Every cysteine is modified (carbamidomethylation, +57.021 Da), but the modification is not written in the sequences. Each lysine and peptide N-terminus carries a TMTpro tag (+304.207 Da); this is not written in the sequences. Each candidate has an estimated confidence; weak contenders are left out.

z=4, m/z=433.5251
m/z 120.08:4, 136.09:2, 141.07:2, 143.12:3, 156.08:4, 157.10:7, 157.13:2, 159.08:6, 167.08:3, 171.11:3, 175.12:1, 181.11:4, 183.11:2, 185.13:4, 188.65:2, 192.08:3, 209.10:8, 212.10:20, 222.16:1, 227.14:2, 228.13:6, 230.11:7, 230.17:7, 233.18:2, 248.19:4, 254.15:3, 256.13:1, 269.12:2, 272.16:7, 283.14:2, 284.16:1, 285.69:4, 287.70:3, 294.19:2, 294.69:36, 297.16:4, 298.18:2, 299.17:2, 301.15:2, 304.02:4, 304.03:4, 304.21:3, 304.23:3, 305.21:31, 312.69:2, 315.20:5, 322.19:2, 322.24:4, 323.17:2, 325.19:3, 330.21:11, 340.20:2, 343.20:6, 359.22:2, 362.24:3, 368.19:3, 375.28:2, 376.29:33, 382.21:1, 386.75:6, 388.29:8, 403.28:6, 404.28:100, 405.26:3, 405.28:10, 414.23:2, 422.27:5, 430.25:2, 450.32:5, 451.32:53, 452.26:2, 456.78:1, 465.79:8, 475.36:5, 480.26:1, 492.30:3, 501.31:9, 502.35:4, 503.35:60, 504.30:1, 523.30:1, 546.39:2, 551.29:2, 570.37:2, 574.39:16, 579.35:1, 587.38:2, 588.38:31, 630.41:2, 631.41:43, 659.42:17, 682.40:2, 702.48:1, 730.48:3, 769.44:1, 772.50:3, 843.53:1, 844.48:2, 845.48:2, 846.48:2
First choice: VVAGVASALAHK
Conf.: very strong, 99%
Modified residues: only the fixed ones
Chemical formula: C66[13C]14H137N17[15N]4O20
Intensity explained: 79%
Cleavages seen: 11 of 11
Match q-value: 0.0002
Measured neutral mass: 1730.071 Da
Residues whose order the peaks leave open: none
Fragment ions: {"y1": 451.32, "y2": 588.38, "y2 2+": 294.69, "y3": 659.42, "y3 2+": 330.21, "y4": 772.50, "y4 2+": 386.75, "y5": 843.53, "y5 2+": 422.27, "y6 2+": 465.79, "y7 2+": 501.31, "y9 2+": 579.35, "b1": 404.28, "b2": 503.35, "b3": 574.39, "b4": 631.41, "b5": 730.48, "y2-H2O": 570.37, "y6-H2O 2+": 456.78, "y7-H2O 2+": 492.30, "a1": 376.29, "a2": 475.36, "a3": 546.39, "a5": 702.48, "internal AS-H2O": 141.07, "internal VA-CO": 143.12, "internal GV": 157.10, "internal AL-CO": 157.13, "internal AS": 159.08, "internal VA": 171.11, "internal AH-CO": 181.11, "internal AL": 185.13, "internal AH": 209.10, "internal ASA-H2O": 212.10, "internal VAG": 228.13, "internal ASA": 230.11, "internal SAL-H2O": 254.15, "internal SAL": 272.16, "internal AGVA": 299.17, "internal LAH": 322.19, "internal ASAL": 343.20, "tag ion": 305.21}

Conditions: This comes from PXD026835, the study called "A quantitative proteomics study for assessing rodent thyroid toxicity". Sample organism: Rattus norvegicus. Sample conditions: strain: Wistar (RjHan:WI), male; material: liver; fraction: 1. Enzymatic digestion was performed using trypsin. Run on Q Exactive HF, fragmented with HCD.